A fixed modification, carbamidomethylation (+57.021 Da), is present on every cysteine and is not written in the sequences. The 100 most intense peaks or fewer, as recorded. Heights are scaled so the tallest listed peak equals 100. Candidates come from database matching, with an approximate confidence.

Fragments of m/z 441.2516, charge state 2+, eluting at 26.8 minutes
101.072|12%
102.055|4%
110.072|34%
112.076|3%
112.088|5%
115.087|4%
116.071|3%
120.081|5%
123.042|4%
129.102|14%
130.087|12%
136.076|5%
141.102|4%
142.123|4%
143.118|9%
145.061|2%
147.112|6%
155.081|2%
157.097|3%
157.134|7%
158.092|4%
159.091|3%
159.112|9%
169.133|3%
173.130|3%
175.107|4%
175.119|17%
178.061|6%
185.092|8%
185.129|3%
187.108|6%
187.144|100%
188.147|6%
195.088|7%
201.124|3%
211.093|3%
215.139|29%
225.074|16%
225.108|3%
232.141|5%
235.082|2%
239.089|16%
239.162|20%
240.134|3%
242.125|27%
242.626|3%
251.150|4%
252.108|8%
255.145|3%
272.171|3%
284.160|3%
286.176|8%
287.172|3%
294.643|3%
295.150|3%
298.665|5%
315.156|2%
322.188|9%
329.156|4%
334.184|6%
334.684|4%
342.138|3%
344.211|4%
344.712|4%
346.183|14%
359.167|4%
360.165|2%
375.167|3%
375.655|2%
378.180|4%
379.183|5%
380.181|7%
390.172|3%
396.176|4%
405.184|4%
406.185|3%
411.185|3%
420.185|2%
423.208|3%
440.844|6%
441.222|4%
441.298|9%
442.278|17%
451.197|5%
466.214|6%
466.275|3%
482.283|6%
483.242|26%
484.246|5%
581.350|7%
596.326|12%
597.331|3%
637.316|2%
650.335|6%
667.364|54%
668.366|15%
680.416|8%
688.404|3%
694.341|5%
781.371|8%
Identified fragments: 175.119 is y1; 232.141 is y2; 346.183 is y3; 483.242 is y4; 242.125 is y4++; 596.326 is y5; 298.665 is y5++; 667.364 is y6; 334.184 is y6++; 215.139 is b2; 286.176 is b3; 158.092 is y1-NH3; 329.156 is y3-NH3; 466.214 is y4-NH3; 650.335 is y6-NH3; 187.144 is a2; 157.134 is int IA-CO; 185.129 is int IA; 251.150 is int IH; 252.108 is int HN; 322.188 is int AIH; 110.072 is H immonium; 112.088 is R-NH3 immonium; 188.147 is a2 isotope; 242.626 is y4++ isotope; 334.684 is y6++ isotope; 484.246 is y4 isotope; 597.331 is y5 isotope; 668.366 is y6 isotope
Match: TIAIHNGR - very high
Mods: none
Molecular formula: C37H64N14O11
Theoretical neutral mass: 880.4879 Da
Precursor error: +0.8 ppm
Explained intensity: 53%
Bond coverage: 6 of 7

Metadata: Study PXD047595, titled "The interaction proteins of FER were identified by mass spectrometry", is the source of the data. The specimen is from Arabidopsis thaliana. Digestion enzyme: trypsin. Spectra from Q Exactive Plus, fragmentation method HCD.